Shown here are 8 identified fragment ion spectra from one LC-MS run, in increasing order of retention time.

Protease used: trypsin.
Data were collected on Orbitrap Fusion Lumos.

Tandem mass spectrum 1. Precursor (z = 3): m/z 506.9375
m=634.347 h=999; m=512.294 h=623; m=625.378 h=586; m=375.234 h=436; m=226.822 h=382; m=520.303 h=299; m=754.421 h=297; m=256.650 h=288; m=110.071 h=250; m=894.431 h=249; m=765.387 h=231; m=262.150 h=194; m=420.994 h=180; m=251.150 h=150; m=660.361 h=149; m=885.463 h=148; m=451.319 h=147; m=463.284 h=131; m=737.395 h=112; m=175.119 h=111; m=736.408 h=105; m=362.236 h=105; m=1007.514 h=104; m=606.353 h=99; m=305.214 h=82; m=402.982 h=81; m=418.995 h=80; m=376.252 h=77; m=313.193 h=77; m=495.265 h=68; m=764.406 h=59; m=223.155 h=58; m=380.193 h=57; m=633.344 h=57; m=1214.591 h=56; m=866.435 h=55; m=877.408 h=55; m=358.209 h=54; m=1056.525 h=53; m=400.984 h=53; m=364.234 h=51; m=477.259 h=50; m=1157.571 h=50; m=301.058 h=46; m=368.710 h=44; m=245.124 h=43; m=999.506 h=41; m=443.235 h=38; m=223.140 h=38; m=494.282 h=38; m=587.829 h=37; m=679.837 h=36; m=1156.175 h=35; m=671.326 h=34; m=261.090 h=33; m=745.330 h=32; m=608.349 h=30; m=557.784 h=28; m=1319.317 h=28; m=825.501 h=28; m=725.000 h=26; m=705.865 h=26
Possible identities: {"[TMTpro]-GTGNMELHLSR": "secure"}
Mass error: -2.5 ppm | Matched intensity: 79%
Fragment assignments: 175.119 (y1); 262.150 (y2); 375.234 (y3); 512.294 (y4); 256.650 (y4++); 625.378 (y5); 313.193 (y5++); 754.421 (y6); 885.463 (y7); 443.235 (y7++); 999.506 (y8); 1056.525 (y9); 1157.571 (y10); 362.236 (b1); 463.284 (b2); 520.303 (b3); 634.347 (b4); 765.387 (b5); 894.431 (b6); 1007.514 (b7); 245.124 (y2-NH3); 358.209 (y3-NH3); 494.282 (y4-H2O); 495.265 (y4-NH3); 608.349 (y5-NH3); 736.408 (y6-H2O); 737.395 (y6-NH3); 368.710 (y6-H2O++); 877.408 (b6-NH3); 606.353 (a4); 866.435 (a6); 223.155 (int(LH-CO)); 251.150 (int(LH)); 261.090 (int(ME)); 364.234 (int(LHL)); 380.193 (int(ELH)); 110.071 (imm(H)); 305.214 (cleaved tag)

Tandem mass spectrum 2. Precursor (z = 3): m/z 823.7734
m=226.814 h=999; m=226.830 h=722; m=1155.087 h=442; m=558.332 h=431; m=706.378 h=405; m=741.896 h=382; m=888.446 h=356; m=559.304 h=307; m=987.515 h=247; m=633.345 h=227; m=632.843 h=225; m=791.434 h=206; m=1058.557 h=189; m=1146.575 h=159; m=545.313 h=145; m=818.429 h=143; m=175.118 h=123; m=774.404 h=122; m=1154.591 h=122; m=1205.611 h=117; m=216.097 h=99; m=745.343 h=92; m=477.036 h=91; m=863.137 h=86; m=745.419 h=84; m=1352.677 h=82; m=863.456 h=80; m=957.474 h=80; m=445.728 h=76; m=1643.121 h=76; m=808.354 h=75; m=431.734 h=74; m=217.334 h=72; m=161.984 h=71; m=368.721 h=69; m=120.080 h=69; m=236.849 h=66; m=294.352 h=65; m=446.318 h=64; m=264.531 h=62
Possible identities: {"[TMTpro]-ERIEGVEFFAVNTDAQALR": "probable"}
Mass error: -0.0 ppm | Matched intensity: 47%
Fragment assignments: 175.118 (y1); 558.332 (y5); 774.404 (y7); 888.446 (y8); 987.515 (y9); 1058.557 (y10); 1205.611 (y11); 1352.677 (y12); 559.304 (b7++); 632.843 (b8++); 706.378 (b9++); 741.896 (b10++); 791.434 (b11++); 216.097 (int(NT)); 120.080 (imm(F)); 633.345 (b8++ isotope)

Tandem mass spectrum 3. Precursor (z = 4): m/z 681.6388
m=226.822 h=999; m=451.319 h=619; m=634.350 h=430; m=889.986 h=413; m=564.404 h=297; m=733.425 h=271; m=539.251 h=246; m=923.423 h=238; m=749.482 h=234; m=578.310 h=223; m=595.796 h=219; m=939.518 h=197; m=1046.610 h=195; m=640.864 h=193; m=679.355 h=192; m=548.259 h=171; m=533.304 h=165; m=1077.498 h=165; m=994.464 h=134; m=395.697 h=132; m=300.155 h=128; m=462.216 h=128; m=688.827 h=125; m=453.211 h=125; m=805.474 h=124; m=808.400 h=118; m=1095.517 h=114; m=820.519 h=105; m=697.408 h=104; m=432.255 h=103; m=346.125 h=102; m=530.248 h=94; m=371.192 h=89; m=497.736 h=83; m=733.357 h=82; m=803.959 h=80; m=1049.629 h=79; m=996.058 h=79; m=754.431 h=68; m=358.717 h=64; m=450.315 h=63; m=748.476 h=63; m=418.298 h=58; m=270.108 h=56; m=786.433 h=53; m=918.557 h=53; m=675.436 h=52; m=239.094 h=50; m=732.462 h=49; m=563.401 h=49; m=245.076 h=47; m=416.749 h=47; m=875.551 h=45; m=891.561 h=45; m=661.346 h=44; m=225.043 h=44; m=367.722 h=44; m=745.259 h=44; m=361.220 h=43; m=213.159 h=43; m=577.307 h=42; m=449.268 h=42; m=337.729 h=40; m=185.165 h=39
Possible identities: {"[TMTpro]-IGTTGAIQPHINVGDVLVTTASVR": "secure"}
Mass error: -1.5 ppm | Matched intensity: 30%
Fragment assignments: 361.220 (y3); 432.255 (y4); 533.304 (y5); 634.350 (y6); 733.425 (y7); 418.298 (b1); 805.474 (b6); 918.557 (b7); 1046.610 (b8); 640.864 (b10++); 697.408 (b11++); 754.431 (b12++); 803.959 (b13++); 889.986 (b15++); 939.518 (b16++); 996.058 (b17++); 371.192 (int(VGDV))
Further peaks fit a co-eluting peptide: [TMTpro]-SGETEDATIADLAVGTAAGQIK[TMTpro], 4+, precursor 682.37. Ions: 449.268 (b2); 451.319 (y1); 564.404 (y2); 578.310 (b3); 679.355 (b4); 749.482 (y4); 808.400 (b5); 820.519 (y5); 891.561 (y6); 923.423 (b6); 994.464 (b7); 1049.629 (y8); 1095.517 (b8)

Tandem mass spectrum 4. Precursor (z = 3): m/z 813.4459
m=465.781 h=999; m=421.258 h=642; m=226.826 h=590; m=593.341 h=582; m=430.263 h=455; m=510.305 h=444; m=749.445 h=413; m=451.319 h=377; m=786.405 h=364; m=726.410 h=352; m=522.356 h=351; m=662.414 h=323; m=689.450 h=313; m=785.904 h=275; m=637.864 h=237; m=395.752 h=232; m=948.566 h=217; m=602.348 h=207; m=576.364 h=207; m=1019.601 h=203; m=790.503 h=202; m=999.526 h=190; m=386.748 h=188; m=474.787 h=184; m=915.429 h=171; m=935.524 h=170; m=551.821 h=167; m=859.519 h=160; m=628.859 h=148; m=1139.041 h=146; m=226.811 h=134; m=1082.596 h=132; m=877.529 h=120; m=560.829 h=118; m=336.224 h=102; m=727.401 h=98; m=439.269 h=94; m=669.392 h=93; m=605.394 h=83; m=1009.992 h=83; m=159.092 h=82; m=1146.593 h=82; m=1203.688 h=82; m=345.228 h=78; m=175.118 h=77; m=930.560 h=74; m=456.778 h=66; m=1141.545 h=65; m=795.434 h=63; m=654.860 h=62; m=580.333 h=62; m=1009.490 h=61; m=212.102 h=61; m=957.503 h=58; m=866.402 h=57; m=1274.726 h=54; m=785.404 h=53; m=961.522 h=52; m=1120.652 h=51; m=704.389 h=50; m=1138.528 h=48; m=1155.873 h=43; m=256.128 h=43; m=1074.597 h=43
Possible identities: {"[TMTpro]-GITITSAATTAFWSGM[Oxidation]AK[TMTpro]": "secure"}
Mass error: -0.6 ppm | Matched intensity: 37%
Fragment assignments: 451.319 (y1); 522.356 (y2); 669.392 (y3); 726.410 (y4); 999.526 (y6); 1146.593 (y7); 576.364 (b3); 689.450 (b4); 790.503 (b5); 877.529 (b6); 948.566 (b7); 1019.601 (b8); 1120.652 (b9); 605.394 (y3-CH4SO); 662.414 (y4-CH4SO); 749.445 (y5-CH4SO); 795.434 (y5-H2O); 935.524 (y6-CH4SO); 1082.596 (y7-CH4SO); 859.519 (b6-H2O); 930.560 (b7-H2O); 1203.688 (b10-H2O); 1274.726 (b11-H2O); 159.092 (imm(W))

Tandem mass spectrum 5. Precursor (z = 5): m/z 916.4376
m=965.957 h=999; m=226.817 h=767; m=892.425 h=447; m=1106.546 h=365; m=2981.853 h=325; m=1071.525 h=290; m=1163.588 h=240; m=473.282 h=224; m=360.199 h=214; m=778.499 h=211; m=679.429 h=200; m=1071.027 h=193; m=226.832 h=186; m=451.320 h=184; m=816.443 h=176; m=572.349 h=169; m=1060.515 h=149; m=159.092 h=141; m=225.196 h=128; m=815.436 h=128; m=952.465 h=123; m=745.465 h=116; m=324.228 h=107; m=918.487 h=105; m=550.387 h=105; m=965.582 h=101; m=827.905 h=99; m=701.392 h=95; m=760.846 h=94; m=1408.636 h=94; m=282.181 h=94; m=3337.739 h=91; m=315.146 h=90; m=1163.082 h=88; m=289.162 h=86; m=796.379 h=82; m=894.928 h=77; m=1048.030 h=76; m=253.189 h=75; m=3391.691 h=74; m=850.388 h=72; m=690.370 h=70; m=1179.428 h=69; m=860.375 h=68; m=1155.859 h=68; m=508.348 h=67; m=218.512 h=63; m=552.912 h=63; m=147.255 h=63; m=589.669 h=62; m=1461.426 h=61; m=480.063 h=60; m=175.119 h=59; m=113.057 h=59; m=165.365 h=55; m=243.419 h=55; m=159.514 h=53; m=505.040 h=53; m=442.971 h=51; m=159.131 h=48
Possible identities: {"[TMTpro]-QAADEVLAGQHDDEFPLAIWQTGSGTQSNM[Oxidation]NMNEVLANR": "probable"}
Mass error: +0.1 ppm | Matched intensity: 50%
Fragment assignments: 175.119 (y1); 289.162 (y2); 360.199 (y3); 473.282 (y4); 572.349 (y5); 701.392 (y6); 815.436 (y7); 1060.515 (y9); 1408.636 (y12); 690.370 (b4); 918.487 (b6); 827.905 (b13++); 892.425 (b14++); 965.957 (b15++); 1071.027 (b17++); 1106.546 (b18++); 1163.082 (b19++); 282.181 (int(PLA)); 315.146 (int(WQ)); 159.092 (imm(W)); 1071.525 (b17++ isotope); 1163.588 (b19++ isotope)

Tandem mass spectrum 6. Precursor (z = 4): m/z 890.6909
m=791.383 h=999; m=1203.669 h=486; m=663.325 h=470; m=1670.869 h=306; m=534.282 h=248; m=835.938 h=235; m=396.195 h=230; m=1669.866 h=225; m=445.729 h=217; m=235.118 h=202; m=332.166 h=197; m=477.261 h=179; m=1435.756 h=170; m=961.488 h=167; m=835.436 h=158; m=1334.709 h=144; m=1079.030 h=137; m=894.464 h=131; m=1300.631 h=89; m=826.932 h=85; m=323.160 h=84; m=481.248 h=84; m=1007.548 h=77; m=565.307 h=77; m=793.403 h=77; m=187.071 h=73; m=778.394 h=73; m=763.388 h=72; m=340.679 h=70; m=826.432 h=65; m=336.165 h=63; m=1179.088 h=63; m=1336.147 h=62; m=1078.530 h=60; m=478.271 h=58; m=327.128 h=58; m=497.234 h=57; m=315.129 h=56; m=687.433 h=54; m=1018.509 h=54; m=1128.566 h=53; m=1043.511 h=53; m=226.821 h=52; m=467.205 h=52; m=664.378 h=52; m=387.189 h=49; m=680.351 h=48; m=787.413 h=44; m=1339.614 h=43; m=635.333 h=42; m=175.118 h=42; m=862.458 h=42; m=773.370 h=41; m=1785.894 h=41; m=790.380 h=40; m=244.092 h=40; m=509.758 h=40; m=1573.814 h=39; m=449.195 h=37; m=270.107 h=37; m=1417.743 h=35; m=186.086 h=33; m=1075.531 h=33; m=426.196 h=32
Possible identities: {"[TMTpro]-GDGEQVAGGETVANWDPHTMPVITEVSGFVR": "secure"}
Mass error: -0.8 ppm | Matched intensity: 73%
Fragment assignments: 175.118 (y1); 478.271 (y4); 565.307 (y5); 664.378 (y6); 894.464 (y8); 1007.548 (y9); 1203.669 (y11); 1334.709 (y12); 1435.756 (y13); 1669.866 (y15); 835.436 (y15++); 1078.530 (y19++); 477.261 (b2); 534.282 (b3); 663.325 (b4); 791.383 (b5); 961.488 (b7); 1018.509 (b8); 1075.531 (b9); 1417.743 (y13-H2O); 778.394 (y14-NH3++); 826.432 (y15-H2O++); 773.370 (b5-H2O); 635.333 (a4); 763.388 (a5); 186.086 (int(AN)); 187.071 (int(GE)); 235.118 (int(PH)); 244.092 (int(GGE)); 315.129 (int(GEQ)); 336.165 (int(PHT)); 467.205 (int(PHTM)); 826.932 (y15-H2O++ isotope); 835.938 (y15++ isotope); 1079.030 (y19++ isotope); 1670.869 (y15 isotope)

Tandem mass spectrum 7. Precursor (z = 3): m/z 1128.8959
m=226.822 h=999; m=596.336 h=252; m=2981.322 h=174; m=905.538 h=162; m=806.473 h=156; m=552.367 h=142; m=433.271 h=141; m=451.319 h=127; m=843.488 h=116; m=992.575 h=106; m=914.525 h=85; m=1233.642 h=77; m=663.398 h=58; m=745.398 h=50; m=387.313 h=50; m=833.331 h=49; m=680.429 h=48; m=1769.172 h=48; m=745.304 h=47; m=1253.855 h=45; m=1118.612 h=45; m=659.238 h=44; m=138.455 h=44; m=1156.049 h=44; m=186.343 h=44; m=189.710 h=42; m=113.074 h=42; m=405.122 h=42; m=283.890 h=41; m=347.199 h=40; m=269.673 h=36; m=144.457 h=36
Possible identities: {"[TMTpro]-QYPIVSIEDGLDESDWDGFAYQTK[TMTpro]": "secure"}
Mass error: -1.1 ppm | Matched intensity: 44%
Fragment assignments: 451.319 (y1); 552.367 (y2); 680.429 (y3); 843.488 (y4); 914.525 (y5); 1118.612 (y7); 1233.642 (y8); 433.271 (b1); 596.336 (b2); 806.473 (b4); 905.538 (b5); 992.575 (b6); 663.398 (y3-NH3)

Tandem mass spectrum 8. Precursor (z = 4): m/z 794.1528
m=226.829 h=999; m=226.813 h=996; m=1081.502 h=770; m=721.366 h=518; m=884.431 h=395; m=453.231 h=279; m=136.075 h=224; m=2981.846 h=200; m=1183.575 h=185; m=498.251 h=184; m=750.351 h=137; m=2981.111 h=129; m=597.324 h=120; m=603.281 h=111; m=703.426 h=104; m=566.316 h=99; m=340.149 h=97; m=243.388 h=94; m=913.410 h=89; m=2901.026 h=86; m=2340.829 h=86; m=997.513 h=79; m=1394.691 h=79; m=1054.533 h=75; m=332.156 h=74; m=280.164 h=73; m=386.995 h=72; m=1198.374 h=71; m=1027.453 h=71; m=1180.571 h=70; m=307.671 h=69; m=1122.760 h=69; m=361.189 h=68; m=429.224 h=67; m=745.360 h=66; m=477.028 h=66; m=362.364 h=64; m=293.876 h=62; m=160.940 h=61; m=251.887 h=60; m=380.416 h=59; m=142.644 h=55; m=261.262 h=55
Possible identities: {"[TMTpro]-TAEDYLGEPVTEAVITVPAYFNDAQR": "probable"}
Mass error: -2.1 ppm | Matched intensity: 41%
Fragment assignments: 603.281 (y5); 750.351 (y6); 913.410 (y7); 1081.502 (y9); 1180.571 (y10); 1394.691 (y12); 721.366 (b4); 884.431 (b5); 997.513 (b6); 1054.533 (b7); 1183.575 (b8); 498.251 (int(PVTEA)); 597.324 (int(PVTEAV)); 136.075 (imm(Y))